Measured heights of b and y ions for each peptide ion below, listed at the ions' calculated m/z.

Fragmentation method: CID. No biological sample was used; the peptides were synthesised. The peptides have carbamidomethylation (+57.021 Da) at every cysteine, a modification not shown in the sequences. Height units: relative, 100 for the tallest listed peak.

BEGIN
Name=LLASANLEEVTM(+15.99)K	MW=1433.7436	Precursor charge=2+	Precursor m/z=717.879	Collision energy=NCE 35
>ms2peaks
(227.175,21) b(2)
(294.148,11) y(2)
(298.213,15) b(3)
(385.245,9) b(4)
(395.196,79) y(3)
(456.282,16) b(5)
(490.242,1) y(8)++
(494.264,38) y(4)
(525.760,6) y(9)++
(569.276,6) y(10)++
(570.325,10) b(6)
(604.795,90) y(11)++
(623.307,51) y(5)
(661.337,20) y(12)++
(683.409,21) b(7)
(752.349,100) y(6)
(812.451,14) b(8)
(865.434,44) y(7)
(941.494,14) b(9)
(979.477,100) y(8)
(1040.562,40) b(10)
(1050.514,43) y(9)
(1137.546,70) y(10)
(1141.610,7) b(11)
(1208.583,100) y(11)
(1288.645,9) b(12)
END

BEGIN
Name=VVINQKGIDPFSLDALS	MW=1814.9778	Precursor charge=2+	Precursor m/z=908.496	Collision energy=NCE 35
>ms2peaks
(312.228,2) b(3)
(405.198,1) y(4)
(426.271,3) b(4)
(518.282,2) y(5)
(554.330,8) b(5)
(605.314,3) y(6)
(606.343,1) b(11)++
(631.835,2) y(12)++
(649.859,3) b(12)++
(682.425,7) b(6)
(695.864,4) y(13)++
(706.401,5) b(13)++
(739.446,4) b(7)
(752.383,12) y(7)
(763.914,17) b(14)++
(799.433,71) b(15)++
(809.428,27) y(15)++
(849.435,44) y(8)
(852.530,45) b(8)
(855.975,100) b(16)++
(858.962,24) y(16)++
(964.462,17) y(9)
(967.557,54) b(9)
(1064.610,2) b(10)
(1077.546,1) y(10)
(1134.568,8) y(11)
(1211.678,15) b(11)
(1262.663,17) y(12)
(1298.710,6) b(12)
(1390.721,4) y(13)
(1411.794,10) b(13)
(1504.764,6) y(14)
(1526.821,2) b(14)
END

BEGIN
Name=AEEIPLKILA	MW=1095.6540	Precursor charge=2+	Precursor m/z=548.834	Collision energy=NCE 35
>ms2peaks
(201.087,9) b(2)
(203.139,9) y(2)
(316.223,2) y(3)
(327.731,2) y(6)++
(330.130,16) b(3)
(443.214,49) b(4)
(444.318,10) y(4)
(447.768,10) b(8)++
(448.794,3) y(8)++
(504.310,100) b(9)++
(540.266,17) b(5)
(557.402,1) y(5)
(653.350,3) b(6)
(654.455,81) y(6)
(767.539,6) y(7)
(781.445,3) b(7)
(894.529,44) b(8)
(896.582,10) y(8)
(1007.614,3) b(9)
END

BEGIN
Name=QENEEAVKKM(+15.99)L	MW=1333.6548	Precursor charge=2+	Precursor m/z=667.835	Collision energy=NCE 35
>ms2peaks
(258.108,9) b(2)
(279.137,30) y(2)
(372.151,6) b(3)
(407.232,42) y(3)
(417.741,9) y(7)++
(482.263,6) y(8)++
(501.194,9) b(4)
(528.770,6) b(9)++
(535.327,100) y(4)
(539.284,76) y(9)++
(602.287,70) b(10)++
(603.805,33) y(10)++
(630.237,12) b(5)
(634.396,42) y(5)
(701.274,6) b(6)
(705.433,36) y(6)
(800.342,12) b(7)
(834.475,42) y(7)
(928.437,6) b(8)
(963.518,21) y(8)
(1056.532,27) b(9)
(1077.561,24) y(9)
END

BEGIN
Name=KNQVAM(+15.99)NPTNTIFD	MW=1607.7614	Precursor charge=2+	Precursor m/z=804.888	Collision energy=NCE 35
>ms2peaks
(281.113,19) y(2)
(394.197,3) y(3)
(470.272,3) b(4)
(495.245,6) y(4)
(500.748,1) b(9)++
(541.309,12) b(5)
(557.769,3) b(10)++
(608.293,25) b(11)++
(609.288,8) y(5)
(664.835,83) b(12)++
(688.345,34) b(6)
(710.336,6) y(6)
(738.369,100) b(13)++
(899.440,4) b(8)
(921.431,22) y(8)
(1000.488,16) b(9)
(1068.467,17) y(9)
(1114.531,25) b(10)
(1215.579,17) b(11)
(1328.663,41) b(12)
END

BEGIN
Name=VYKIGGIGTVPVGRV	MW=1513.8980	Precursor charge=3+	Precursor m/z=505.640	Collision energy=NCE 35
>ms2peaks
(263.139,2) b(2)
(264.169,32) y(5)++
(313.703,3) y(6)++
(331.209,4) y(3)
(391.234,6) b(3)
(392.737,1) y(8)++
(430.277,5) y(4)
(445.261,4) b(9)++
(477.790,2) y(10)++
(494.795,30) b(10)++
(527.330,100) y(5)
(618.361,2) b(6)
(626.398,6) y(6)
(699.417,2) b(14)++
(708.422,3) y(14)++
(731.445,2) b(7)
(889.514,3) b(9)
(988.583,9) b(10)
END

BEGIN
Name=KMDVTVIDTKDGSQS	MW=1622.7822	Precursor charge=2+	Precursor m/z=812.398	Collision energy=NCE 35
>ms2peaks
(260.143,3) b(2)
(375.170,13) b(3)
(378.162,2) y(4)
(474.238,15) b(4)
(493.189,4) y(5)
(566.308,1) b(10)++
(575.286,11) b(5)
(621.284,15) y(6)
(623.821,5) b(11)++
(652.332,2) b(12)++
(674.354,54) b(6)
(695.848,6) b(13)++
(722.332,100) y(7)
(748.351,4) y(14)++
(759.877,45) b(14)++
(787.438,63) b(7)
(837.358,61) y(8)
(902.465,77) b(8)
(950.443,85) y(9)
(1003.513,10) b(9)
(1049.511,30) y(10)
(1131.608,11) b(10)
(1150.559,48) y(11)
(1246.635,13) b(11)
(1249.627,21) y(12)
(1303.656,4) b(12)
(1364.654,15) y(13)
(1390.688,9) b(13)
(1495.694,14) y(14)
END

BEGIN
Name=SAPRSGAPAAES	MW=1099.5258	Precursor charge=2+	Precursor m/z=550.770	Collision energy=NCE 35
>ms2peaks
(235.092,3) y(2)
(306.130,2) y(3)
(398.209,2) b(9)++
(412.230,2) b(4)
(433.728,10) b(10)++
(471.736,36) y(10)++
(474.219,27) y(5)
(498.249,100) b(11)++
(507.254,2) y(11)++
(545.257,4) y(6)
(556.284,1) b(6)
(627.321,29) b(7)
(689.310,14) y(8)
(795.411,6) b(9)
(866.448,16) b(10)
(942.464,4) y(10)
END